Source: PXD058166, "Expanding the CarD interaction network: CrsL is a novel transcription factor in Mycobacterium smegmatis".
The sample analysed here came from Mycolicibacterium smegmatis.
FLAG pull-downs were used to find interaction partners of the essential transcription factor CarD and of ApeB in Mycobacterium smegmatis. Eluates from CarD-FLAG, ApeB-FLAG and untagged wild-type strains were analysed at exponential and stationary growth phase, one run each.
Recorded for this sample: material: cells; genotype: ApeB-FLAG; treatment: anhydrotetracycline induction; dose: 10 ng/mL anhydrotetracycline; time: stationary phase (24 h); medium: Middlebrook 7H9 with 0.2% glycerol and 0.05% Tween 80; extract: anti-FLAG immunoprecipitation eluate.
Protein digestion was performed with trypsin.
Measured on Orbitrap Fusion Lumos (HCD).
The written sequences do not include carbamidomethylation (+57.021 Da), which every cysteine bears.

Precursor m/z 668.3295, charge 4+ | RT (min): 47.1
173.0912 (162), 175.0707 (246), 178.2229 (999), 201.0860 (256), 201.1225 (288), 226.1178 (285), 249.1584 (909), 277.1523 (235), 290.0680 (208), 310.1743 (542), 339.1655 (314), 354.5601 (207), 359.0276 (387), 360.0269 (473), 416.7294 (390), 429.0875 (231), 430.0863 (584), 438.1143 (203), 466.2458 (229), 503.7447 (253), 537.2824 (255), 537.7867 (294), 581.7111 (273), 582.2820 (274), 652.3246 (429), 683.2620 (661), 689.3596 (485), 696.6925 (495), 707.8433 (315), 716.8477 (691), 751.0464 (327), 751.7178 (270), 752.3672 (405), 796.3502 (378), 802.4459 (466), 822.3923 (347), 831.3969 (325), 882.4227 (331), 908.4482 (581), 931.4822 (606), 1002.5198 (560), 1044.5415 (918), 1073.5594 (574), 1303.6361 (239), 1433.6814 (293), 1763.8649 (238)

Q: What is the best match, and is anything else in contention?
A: LYDKLSGMTGTAETEAAELHEIYK
ID confidence: 0.99
Alternatives: n/a

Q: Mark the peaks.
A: a2 at 249.1584 | y12^2 at 716.8477 | y7 at 931.4822 | b8 at 908.4482 | y9 at 1073.5594 | y8 at 1002.5198 | y2 at 310.1743 | y5 at 689.3596 | y6 at 802.4459 | y11^2 at 652.3246 | y13^2 at 752.3672 | y15-18^2 at 822.3923 | y15^2 at 831.3969 | y12-18^2 at 707.8433 | y9^2 13C at 537.7867 | internal-LS at 201.1225 | internal-AE at 201.0860 | y9^2 at 537.2824 | y11 at 1303.6361 | b2 at 277.1523 | y7^2 at 466.2458 | internal-TA at 173.0912